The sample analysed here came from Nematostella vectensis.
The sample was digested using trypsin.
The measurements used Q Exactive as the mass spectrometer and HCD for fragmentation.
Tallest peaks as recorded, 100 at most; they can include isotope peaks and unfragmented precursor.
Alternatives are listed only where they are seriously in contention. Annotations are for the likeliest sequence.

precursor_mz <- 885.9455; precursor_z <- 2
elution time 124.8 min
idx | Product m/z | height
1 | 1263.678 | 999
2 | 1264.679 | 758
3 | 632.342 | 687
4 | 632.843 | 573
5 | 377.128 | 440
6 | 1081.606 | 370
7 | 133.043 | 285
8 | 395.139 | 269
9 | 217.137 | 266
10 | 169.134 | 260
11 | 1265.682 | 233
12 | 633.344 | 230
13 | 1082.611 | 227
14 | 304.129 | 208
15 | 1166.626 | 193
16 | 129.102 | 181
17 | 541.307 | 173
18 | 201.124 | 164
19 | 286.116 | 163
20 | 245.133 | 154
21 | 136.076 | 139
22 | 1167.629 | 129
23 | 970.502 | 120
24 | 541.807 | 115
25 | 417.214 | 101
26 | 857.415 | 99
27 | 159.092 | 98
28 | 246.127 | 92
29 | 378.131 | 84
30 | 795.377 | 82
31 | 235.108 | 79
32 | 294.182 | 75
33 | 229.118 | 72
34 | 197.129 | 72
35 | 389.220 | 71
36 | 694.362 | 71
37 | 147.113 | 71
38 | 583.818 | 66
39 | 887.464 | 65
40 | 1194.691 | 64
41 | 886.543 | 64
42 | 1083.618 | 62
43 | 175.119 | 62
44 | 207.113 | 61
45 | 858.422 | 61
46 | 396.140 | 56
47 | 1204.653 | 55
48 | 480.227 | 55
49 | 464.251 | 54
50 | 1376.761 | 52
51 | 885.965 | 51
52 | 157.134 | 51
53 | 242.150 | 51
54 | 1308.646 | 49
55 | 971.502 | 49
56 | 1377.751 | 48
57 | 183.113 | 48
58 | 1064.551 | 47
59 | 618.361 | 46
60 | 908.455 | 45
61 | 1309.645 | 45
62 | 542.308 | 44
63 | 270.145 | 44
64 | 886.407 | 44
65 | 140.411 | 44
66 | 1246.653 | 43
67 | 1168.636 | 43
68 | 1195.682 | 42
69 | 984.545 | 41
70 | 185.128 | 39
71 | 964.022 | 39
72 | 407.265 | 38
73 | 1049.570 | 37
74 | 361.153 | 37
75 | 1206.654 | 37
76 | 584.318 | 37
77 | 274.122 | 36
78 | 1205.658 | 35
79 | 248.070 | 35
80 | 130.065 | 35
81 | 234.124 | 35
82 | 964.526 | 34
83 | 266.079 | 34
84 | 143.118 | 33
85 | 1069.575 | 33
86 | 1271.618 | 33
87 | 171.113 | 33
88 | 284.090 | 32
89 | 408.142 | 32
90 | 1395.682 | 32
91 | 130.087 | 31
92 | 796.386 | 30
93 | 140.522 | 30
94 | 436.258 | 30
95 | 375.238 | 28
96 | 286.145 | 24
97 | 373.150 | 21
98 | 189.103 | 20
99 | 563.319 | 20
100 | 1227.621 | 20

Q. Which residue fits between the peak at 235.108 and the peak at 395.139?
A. The residue matching the gap of 160.031 is cysteine (C) with carbamidomethylation, residue mass 160.031.

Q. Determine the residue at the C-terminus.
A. Arginine, i.e. R.

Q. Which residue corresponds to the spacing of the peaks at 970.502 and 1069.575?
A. Measured gap 99.073 versus residue mass 99.068: a match to valine (V).

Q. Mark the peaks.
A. 175.119 (y1), 375.238 (y3), 694.362 (y6), 857.415 (y7), 970.502 (y8), 1069.575 (y9), 1166.626 (y10), 583.818 (y10++), 1263.678 (y11), 632.342 (y11++), 1376.761 (y12), 235.108 (b2), 395.139 (b3), 1246.653 (y11-NH3), 377.128 (b3-H2O), 207.113 (a2), 169.134 (int(PV-CO)), 183.113 (int(SL-H2O)), 197.129 (int(PV)), 201.124 (int(SL)), 246.127 (int(C(cam)L-CO)), 248.070 (int(SC(cam))), 274.122 (int(C(cam)L)), 294.182 (int(PPV)), 361.153 (int(SC(cam)L)), 407.265 (int(LPPV)), 133.043 (C(cam) immonium), 136.076 (Y immonium), 378.131 (b3-H2O M+1), 396.140 (b3 M+1), 584.318 (y10++ M+1), 632.843 (y11++ M+1), 633.344 (y11++ M+2), 858.422 (y7 M+1), 971.502 (y8 M+1), 1167.629 (y10 M+1), 1168.636 (y10 M+2), 1264.679 (y11 M+1), 1265.682 (y11 M+2)

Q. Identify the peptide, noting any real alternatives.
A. FSC(cam)LPPVLYSMTSLR
Assignment confidence: confident, 99%

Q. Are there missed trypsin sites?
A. Count: 0.

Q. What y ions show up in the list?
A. y1, y3, y6, y7, y8, y9, y10, y11 and y12.

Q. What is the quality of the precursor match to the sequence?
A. m/z (calc) = 885.9495; error = -4.5 ppm.

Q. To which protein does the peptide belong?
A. Leucine-rich repeat-containing protein 40 (NEMVEDRAFT_v1g159727, A7RKB1), residues 507 to 521.